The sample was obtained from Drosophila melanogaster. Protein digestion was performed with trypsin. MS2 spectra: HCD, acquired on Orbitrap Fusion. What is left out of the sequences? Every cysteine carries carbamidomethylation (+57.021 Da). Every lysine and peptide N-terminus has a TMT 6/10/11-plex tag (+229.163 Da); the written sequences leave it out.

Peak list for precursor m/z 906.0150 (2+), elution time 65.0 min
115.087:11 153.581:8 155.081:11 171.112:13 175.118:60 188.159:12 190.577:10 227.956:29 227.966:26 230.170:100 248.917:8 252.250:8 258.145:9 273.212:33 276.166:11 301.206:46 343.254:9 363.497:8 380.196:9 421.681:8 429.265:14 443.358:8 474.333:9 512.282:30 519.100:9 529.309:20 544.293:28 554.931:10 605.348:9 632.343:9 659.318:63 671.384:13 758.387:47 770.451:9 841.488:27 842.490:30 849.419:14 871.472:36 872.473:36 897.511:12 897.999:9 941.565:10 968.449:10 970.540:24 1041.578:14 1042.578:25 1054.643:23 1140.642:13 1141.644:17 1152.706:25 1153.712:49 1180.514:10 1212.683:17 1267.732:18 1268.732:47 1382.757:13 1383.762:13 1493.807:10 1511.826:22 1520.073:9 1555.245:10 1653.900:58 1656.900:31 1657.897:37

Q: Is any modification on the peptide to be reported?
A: No reportable modification.

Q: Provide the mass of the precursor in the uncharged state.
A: The expression (m/z − 1.00728) × 2 evaluates to 1810.015 Da.

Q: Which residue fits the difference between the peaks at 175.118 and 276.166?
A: The spacing comes out at 101.048. That corresponds to threonine (T), residue mass 101.048.

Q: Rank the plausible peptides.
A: AQDDVLVAVAAPGVTR
Chance of being right: 0.99
Also possible: none

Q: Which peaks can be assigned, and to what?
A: 230.170: cleaved tag, 659.318: b4+, 175.118: y1+, 758.387: b5+, 301.206: b1+, 872.473: b6+ 13C, 871.472: b6+, 273.212: a1+, 512.282: y5-NH3+, 544.293: b3+, 841.488: y9+, 1152.706: y12+, 970.540: b7+, 529.309: y5+, 1267.732: y13+, 1141.644: b9+ 13C, 429.265: b2+, 1041.578: b8+, 671.384: y7+, 1383.762: y14+ 13C, 1382.757: y14+, 1140.642: b9+, 171.112: int. VA, 155.081: int. PG, 276.166: y2+, 1493.807: y15-NH3+, 258.145: int. GVT, 770.451: y8+

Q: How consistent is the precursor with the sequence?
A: +0.2 ppm, based on a calculated m/z of 906.0149.

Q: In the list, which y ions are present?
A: y1, y2, y5, y7, y8, y9, y12, y13 and y14.